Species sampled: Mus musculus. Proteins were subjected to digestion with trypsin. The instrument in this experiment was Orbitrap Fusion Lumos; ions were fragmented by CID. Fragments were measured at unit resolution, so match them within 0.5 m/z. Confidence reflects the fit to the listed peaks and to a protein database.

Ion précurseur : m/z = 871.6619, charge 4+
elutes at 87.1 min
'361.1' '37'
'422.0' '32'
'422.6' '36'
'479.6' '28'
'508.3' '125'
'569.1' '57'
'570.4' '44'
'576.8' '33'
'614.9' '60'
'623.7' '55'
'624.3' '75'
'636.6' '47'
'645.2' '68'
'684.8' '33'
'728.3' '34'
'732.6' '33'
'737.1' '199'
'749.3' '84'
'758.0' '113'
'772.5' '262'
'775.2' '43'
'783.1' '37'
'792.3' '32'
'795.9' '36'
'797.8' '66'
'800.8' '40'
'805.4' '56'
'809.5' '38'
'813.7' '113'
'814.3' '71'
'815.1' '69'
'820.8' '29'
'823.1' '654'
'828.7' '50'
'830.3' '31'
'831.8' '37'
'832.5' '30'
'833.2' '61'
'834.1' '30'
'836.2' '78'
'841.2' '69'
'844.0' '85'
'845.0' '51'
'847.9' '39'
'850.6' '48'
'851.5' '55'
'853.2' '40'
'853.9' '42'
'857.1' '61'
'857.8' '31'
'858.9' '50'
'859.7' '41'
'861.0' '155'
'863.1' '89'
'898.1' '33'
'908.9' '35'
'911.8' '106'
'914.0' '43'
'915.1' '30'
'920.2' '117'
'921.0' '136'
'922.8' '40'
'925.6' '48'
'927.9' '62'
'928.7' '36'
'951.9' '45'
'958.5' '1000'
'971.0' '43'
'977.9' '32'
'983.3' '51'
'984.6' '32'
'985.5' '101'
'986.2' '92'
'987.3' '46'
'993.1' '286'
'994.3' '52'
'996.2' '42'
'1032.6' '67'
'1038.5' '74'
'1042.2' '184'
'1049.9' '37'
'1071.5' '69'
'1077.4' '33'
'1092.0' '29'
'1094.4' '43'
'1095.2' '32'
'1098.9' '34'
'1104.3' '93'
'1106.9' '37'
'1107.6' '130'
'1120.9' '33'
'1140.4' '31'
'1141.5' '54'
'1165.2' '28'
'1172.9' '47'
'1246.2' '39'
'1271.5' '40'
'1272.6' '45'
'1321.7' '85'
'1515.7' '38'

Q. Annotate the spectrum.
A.
y2 361.1
y3 508.3
y5 792.3
y9 1271.5
y11^2 758.0
y15^2 971.0
b13^2 737.1
b14^2 772.5
b15^2 823.1
b18^2 985.5
b26^3 993.1
b27^3 1042.2
b28^3 1104.3
y14-18^2 or y14-17^2 911.8

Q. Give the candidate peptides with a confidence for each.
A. [TMT6plex]-SASRPDAGTSSPEATPLDQDMFNSFHFWR
Probability correct: 0.99

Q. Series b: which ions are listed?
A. b13, b14, b15, b18, b26, b27 and b28.

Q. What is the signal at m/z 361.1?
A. That peak, m/z 361.1, is y2: the last 2 residues (WR), charge 1+.

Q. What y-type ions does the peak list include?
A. y2, y3, y5, y9, y11 and y15.

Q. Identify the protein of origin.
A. Serine/threonine-protein phosphatase 4 regulatory subunit 1 (Ppp4r1, Q8K2V1), residues 433 to 461.